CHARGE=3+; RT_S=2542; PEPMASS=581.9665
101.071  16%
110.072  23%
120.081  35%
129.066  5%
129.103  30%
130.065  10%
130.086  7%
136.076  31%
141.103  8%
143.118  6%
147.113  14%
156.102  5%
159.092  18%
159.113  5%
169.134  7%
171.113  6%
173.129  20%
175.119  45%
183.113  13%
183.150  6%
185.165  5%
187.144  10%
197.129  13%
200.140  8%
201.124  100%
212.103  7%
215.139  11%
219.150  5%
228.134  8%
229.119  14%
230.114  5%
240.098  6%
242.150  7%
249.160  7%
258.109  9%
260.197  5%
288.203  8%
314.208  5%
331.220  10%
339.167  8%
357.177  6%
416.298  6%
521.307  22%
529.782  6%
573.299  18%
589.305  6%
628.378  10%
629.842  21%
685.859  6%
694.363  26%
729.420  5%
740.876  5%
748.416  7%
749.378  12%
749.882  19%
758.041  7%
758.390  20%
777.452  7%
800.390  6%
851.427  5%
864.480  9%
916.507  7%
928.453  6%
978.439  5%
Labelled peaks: y1 +R (175.119) | y2 +R (331.220) | y4 +EE (589.305) | y8(2+) (529.782) | y9(2+) +S (573.299) | y10(2+) +L (629.842) | y11(2+) +E (694.363) | y12(2+) +Q (758.390) | b2 +DL (229.119) | b3 +Q (357.177) | y6-NH3 (800.390) | y7-NH3 (928.453) | y12-NH3(2+) (749.882) | b3-H2O (339.167) | a2 (201.124) | int QV-CO (200.140) | int QV (228.134) | int QE-CO (230.114) | int QE-H2O (240.098) | int LQ (242.150) | int QE (258.109) | int LSI (314.208) | Q immonium (101.071)
Leading candidate: DLQELSIQVEEERR (0.99)
PTMs: none
Theoretical neutral mass: 1742.8799 Da
Share of listed intensity explained: 46%
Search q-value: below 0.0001
Protein: Zinc finger matrin-type protein 5 (ZMAT5, Q9UDW3)
Protein positions: 81-94
Measured neutral mass: 1742.878 Da
Residues whose order the peaks leave open: D1-L2, I7-E10

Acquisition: Experimental condition: material: SDS-PAGE gel band of immunoprecipitate; treatment: immunoprecipitation with monoclonal antibody; extract: antibody pull-down, in-gel digest. The proteins underwent trypsin digestion. How were the ions fragmented? By HCD.